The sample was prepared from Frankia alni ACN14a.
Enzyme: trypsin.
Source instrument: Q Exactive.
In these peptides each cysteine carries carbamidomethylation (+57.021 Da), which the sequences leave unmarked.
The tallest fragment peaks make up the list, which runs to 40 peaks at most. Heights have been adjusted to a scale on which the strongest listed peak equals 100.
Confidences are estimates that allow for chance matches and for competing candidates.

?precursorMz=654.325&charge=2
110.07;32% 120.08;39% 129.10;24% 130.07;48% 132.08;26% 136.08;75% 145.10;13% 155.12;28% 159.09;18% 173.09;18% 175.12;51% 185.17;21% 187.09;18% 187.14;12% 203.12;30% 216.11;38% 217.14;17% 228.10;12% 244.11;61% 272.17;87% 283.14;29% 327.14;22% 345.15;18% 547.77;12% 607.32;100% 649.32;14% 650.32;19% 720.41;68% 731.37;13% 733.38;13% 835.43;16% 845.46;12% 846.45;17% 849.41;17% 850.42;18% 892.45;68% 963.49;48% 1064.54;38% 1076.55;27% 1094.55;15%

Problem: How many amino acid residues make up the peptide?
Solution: Residues: 12.

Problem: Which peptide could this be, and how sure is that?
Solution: GWTAGDIPAYTR
Assignment confidence: confident, 99%

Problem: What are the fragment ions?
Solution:
mz,ion
136.08,Y immonium
145.10,int. TA-CO
159.09,W immonium
173.09,int. TA
175.12,y(1)
216.11,a(2)
244.11,b(2)
327.14,b(3)-H2O
607.32,y(5)
720.41,y(6)
835.43,y(7)
892.45,y(8)
963.49,y(9)
1064.54,y(10)

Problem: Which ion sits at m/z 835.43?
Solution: The identity of the m/z 835.43 peak is y(7): the last 7 residues (DIPAYTR), charge 1+.

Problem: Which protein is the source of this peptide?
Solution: Acetyltransferase protein (FRAAL5040, Q0RFR1), residues 26 to 37.

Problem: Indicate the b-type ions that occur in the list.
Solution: b2.

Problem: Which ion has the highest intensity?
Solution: m/z 607.32, ion y(5), the last 5 residues (PAYTR), charge 1+.